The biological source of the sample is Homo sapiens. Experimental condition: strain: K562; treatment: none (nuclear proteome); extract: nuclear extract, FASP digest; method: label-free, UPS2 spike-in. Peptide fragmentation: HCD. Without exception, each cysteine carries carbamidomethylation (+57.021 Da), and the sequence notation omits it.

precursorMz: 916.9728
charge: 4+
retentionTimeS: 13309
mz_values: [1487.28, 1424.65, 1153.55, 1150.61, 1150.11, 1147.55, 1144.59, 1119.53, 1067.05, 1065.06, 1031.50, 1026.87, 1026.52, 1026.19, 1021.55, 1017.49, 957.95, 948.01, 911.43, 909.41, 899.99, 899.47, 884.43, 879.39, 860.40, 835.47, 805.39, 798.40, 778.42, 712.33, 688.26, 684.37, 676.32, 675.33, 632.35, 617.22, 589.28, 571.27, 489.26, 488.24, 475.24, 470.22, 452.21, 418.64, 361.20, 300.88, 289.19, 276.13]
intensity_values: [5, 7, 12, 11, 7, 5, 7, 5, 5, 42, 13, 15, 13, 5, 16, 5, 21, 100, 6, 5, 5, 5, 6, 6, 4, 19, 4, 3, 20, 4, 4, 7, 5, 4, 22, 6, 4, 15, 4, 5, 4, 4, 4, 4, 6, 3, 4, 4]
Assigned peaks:
ion	m/z
y3	289.19
y15^2	778.42
y18^2	948.01
y18^3	632.35
y19^2	1021.55
y20^2	1065.06
y22^2	1150.11
y30^3	1026.19
b5	488.24
b6	589.28
b5-H2O	470.22
b6-H2O	571.27
int FQ	276.13
int PEISTR	684.37
y30^3 13C	1026.52
y22^2 13C	1150.61
Candidate: SELGTTPSGGGFFQGISFPEISTRPPLGSTELQAAK (low, 60%) or something unlisted (low, 40%)